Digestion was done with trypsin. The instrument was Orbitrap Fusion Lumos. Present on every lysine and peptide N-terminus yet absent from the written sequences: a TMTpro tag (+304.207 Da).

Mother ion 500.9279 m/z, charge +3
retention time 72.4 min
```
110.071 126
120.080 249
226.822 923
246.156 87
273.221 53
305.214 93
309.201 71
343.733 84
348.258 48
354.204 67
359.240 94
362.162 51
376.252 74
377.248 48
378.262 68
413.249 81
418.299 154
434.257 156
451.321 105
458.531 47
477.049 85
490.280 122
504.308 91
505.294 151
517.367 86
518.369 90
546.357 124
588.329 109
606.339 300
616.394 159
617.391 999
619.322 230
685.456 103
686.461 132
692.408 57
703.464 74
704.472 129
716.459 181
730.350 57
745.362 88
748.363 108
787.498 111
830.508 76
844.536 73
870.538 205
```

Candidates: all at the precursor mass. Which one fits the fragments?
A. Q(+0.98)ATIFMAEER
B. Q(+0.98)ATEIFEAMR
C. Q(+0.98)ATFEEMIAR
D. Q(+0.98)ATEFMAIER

Chosen: C (Q(+0.98)ATFEEMIAR).

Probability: 0.99
Annotated peaks: F immonium = 120.080, y2 = 246.156, cleaved tag = 305.214, y3 = 359.240, b1 = 434.257, y4 = 490.280, b2 = 505.294, b3-H2O = 588.329, b3 = 606.339, y5 = 619.322, y6-H2O = 730.350, y6 = 748.363